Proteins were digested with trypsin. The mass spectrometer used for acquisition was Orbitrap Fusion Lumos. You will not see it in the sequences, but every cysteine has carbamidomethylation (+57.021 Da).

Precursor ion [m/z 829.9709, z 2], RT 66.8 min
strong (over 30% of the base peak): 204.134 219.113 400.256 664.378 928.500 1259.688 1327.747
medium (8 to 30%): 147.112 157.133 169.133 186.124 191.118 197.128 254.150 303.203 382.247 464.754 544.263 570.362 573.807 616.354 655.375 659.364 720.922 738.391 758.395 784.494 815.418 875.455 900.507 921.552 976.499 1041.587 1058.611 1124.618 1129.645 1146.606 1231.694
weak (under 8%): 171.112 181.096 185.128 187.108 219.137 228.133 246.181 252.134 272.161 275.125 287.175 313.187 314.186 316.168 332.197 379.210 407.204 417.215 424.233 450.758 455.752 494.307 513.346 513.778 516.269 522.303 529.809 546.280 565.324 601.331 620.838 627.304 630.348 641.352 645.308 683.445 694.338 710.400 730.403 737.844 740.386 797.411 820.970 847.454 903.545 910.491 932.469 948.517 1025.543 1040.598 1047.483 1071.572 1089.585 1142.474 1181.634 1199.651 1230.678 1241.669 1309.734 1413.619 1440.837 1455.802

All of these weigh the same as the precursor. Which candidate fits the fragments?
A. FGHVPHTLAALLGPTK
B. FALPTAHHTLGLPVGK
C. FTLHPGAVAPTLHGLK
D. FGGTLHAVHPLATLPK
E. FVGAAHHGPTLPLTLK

It's B: FALPTAHHTLGLPVGK.

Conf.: near certain, 99%
Peak labels: 400.256 y4 | 204.134 y2 | 219.113 b2 | 664.378 y13++ | 1327.747 y13 | 1259.688 b12 | 191.118 a2 | 921.552 y9 | 1146.606 b11 | 1058.611 y10 | 1231.694 a12 | 169.133 PV-CO internal | 784.494 y8 | 738.391 b7 | 303.203 y3 | 570.362 y6 | 720.922 y14++ | 875.455 b8 | 147.112 y1 | 186.124 y2-H2O | 1041.587 y10-NH3 | 655.375 y13-H2O++ | 1129.645 y11 | 976.499 b9 | 573.807 b11++ | 254.150 PVG internal | 197.128 PV internal | 544.263 PTAHH internal | 157.133 AL-CO internal | 382.247 y4-H2O | 630.348 b12++ | 407.204 PTAH internal | 1309.734 y13-H2O | 683.445 y7 | 272.161 TLG internal | 1089.585 b10 | 332.197 b3 | 710.400 a7 | 1241.669 b12-H2O | 275.125 HH internal | 820.970 parent-H2O++ | 1071.572 b10-H2O | 529.809 y10++ | 847.454 a8 | 1455.802 b14 | 645.308 PTAHHT internal | 565.324 y11++ | 185.128 AL internal | 601.331 b6 | 171.112 LG internal | 314.186 b3-H2O | 187.108 y2-NH3 | 1040.598 y10-H2O | 903.545 y9-H2O | 1440.837 y14